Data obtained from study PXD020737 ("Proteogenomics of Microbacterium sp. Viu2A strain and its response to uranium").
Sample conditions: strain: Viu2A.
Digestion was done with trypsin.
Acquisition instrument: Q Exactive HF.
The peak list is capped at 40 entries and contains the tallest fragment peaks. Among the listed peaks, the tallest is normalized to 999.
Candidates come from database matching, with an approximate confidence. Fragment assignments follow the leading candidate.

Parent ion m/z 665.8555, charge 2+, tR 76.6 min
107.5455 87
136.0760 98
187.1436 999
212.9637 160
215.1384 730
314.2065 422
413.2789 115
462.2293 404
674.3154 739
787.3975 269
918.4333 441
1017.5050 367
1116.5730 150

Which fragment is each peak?
y4+ (462.2293) | y6+ +PD (674.3154) | y7+ +I (787.3975) | y8+ +M (918.4333) | y9+ +V (1017.5050) | y10+ +V (1116.5730) | b2+ +TI (215.1384) | b3+ +V (314.2065) | b4+ +V (413.2789) | a2+ (187.1436)

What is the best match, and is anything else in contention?
#1 TIVVMIPDTGER (high)